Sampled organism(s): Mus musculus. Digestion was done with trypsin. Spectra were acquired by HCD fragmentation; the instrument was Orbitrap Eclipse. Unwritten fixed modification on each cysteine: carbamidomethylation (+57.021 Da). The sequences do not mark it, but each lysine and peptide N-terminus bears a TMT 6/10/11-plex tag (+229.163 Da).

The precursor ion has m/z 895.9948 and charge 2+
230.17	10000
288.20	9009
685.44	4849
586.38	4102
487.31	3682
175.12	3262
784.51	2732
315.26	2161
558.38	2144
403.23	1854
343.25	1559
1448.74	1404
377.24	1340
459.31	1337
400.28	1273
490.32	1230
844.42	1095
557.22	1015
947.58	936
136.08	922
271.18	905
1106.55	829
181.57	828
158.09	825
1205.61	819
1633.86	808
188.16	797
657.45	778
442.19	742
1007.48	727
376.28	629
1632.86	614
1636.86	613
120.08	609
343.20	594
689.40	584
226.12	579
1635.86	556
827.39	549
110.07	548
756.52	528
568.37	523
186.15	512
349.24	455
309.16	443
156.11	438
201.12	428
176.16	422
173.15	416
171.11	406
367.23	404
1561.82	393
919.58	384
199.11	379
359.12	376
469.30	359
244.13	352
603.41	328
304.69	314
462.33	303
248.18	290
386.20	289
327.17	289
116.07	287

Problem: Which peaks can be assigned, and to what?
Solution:
ion	m/z
y1 +R	175.12
y2 +L	288.20
y3 +D	403.23
y7	844.42
y8 +Y	1007.48
y9 +V	1106.55
y10 +V	1205.61
y13 +GSV	1448.74
b1 +I	343.25
b2 +G	400.28
b3 +S	487.31
b4 +V	586.38
b5 +V	685.44
b6 +V	784.51
b7 +Y	947.58
y1-NH3	158.09
y2-NH3	271.18
y3-NH3	386.20
y7-NH3	827.39
b3-H2O	469.30
b4-H2O	568.37
a1	315.26
a3	459.31
a4	558.38
a5	657.45
a6	756.52
a7	919.58
internal PT-CO	171.11
internal PT	199.11
internal GSV-H2O	226.12
internal GSV	244.13
internal PTQ-H2O	309.16
internal PTQ	327.17
internal GSVV	343.20
internal QDD	359.12
internal PTQD	442.19
internal PTQDD	557.22
immonium Y	136.08
tag ion	230.17

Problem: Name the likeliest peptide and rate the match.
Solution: IGSVVVYPTQDDLR
Confidence in the match: 99%
Alternative assignments: n/a

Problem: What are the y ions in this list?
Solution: y1, y2, y3, y7, y8, y9, y10 and y13.

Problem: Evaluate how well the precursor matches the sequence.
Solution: Referenced to the computed m/z of 895.9961, the error is -1.5 ppm.

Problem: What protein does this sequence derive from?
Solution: Transmembrane protein 132B (Tmem132b, F7BAB2), residues 262 to 275.

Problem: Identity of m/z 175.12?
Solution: Assignment for m/z 175.12: y1, i.e. the last residue (R), charge 1+.